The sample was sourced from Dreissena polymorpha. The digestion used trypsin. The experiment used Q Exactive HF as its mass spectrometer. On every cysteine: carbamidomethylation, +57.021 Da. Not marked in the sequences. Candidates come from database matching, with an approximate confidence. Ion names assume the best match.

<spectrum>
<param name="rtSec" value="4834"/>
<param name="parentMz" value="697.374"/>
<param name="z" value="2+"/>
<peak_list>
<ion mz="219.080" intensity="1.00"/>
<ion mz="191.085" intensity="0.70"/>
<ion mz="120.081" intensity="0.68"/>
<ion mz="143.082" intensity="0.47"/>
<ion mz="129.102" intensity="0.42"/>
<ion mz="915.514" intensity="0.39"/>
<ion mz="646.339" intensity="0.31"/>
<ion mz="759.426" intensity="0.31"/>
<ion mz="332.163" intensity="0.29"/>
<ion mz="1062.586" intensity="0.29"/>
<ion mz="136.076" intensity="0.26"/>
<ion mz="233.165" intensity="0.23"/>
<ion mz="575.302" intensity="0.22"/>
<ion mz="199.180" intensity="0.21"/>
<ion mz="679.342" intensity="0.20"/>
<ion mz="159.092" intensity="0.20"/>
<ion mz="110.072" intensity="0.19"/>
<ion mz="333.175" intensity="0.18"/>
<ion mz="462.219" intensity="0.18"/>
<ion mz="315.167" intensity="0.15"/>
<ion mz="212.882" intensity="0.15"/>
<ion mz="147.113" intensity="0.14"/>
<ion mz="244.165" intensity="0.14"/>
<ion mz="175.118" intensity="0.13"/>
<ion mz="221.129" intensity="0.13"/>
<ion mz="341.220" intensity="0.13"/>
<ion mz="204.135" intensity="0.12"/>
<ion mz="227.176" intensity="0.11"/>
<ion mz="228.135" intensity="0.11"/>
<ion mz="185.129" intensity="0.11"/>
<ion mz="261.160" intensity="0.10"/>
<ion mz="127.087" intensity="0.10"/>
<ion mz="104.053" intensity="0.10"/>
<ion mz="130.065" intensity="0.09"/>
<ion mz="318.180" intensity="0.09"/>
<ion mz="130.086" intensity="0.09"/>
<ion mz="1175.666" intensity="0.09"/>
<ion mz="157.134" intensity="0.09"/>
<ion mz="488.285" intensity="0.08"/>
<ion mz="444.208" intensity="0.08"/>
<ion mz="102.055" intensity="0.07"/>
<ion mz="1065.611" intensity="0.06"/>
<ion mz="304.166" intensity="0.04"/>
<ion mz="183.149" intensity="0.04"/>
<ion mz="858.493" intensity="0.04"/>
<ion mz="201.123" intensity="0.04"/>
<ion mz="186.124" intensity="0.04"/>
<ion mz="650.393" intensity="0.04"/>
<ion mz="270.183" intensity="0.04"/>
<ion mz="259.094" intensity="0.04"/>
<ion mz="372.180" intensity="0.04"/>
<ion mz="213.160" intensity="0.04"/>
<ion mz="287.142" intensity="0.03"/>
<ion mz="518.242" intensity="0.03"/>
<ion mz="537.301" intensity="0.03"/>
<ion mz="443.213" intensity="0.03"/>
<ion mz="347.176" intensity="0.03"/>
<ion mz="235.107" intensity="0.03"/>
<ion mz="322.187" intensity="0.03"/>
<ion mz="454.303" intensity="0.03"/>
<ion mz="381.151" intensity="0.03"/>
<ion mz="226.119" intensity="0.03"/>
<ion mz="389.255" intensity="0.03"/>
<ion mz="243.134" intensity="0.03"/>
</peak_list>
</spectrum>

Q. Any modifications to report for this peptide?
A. No, nothing to report.

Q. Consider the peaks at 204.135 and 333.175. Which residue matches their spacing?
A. Difference 129.040, in line with glutamate (E) (residue mass 129.043).

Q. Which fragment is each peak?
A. 102.06 -> immonium E, 104.05 -> immonium M, 120.08 -> immonium F, 129.10 -> y1-H2O, 130.09 -> y1-NH3, 147.11 -> y1, 157.13 -> internal IA-CO, 185.13 -> internal IA, 186.12 -> y2-H2O, 191.09 -> a2, 204.14 -> y2, 213.16 -> internal VI, 219.08 -> b2, 233.17 -> internal LF-CO, 243.13 -> internal LE, 259.09 -> internal EE, 261.16 -> internal LF, 270.18 -> internal GVI, 304.17 -> a3, 315.17 -> y3-H2O, 318.18 -> internal LFG, 332.16 -> b3, 333.18 -> y3, 341.22 -> internal GVIA, 443.21 -> internal ALEE, 444.21 -> y4-H2O, 462.22 -> y4, 518.24 -> b5-H2O, 575.30 -> y5, 646.34 -> y6, 759.43 -> y7, 858.49 -> y8, 915.51 -> y9, 1062.59 -> y10, 1175.67 -> y11

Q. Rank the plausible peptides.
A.
1. SMLFGVIALEEGK [99%]